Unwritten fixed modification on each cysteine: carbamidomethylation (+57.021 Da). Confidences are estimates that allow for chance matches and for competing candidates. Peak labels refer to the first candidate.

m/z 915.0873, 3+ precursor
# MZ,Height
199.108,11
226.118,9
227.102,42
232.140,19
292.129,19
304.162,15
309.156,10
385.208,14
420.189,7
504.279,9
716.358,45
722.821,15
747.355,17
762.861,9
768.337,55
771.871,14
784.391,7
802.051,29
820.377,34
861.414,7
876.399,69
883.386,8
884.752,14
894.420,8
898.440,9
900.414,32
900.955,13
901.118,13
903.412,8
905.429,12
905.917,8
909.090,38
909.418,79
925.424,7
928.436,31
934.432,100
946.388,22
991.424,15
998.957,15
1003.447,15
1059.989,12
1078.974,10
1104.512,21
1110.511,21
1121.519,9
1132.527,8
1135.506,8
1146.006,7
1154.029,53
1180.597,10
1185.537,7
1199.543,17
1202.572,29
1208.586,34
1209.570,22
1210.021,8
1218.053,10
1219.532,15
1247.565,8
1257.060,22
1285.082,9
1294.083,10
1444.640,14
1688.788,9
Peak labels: 232.14 -> y2; 747.36 -> y6; 876.40 -> y7; 991.42 -> y8; 1104.51 -> y9; 1219.53 -> y10; 768.34 -> y12^2; 883.39 -> y14^2; 292.13 -> b3; 420.19 -> b4; 1208.59 -> b11; 762.86 -> b13^2; 820.38 -> b14^2; 934.43 -> b16^2; 998.96 -> b17^2; 1078.97 -> b18^2; 1135.51 -> b19^2; 1199.54 -> b20^2; 1285.08 -> b22^2; 1003.45 -> y16-17^2; 1059.99 -> y17-17^2; 1110.51 -> y18-17^2; 1154.03 -> y19-17^2; 1218.05 -> y20-17^2; 925.42 -> b16-18^2; 1247.57 -> b21-18^2; 1180.60 -> a11; 909.09 -> parent-18^3; 909.42 -> parent-17^3
Assignment: AGYQSTLTRTECRDIDECLQNGR, 99%
Chemical formula: C109H179N37O42S2; Monoisotopic mass: 2742.2450 Da; Mass error: -1.8 ppm; Intensity explained: 58%; Taxon: Homo sapiens

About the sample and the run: Organism(s): Homo sapiens. Recorded for this sample: strain: primary adipose-derived stem cells; medium: StemPro E8 serum- and albumin-free medium; time: 24 h preconditioning; method: nanoUPLC C18 reversed phase, Q Exactive Plus, positive mode, label-free. The digesting enzyme was trypsin. Spectra were acquired by HCD fragmentation.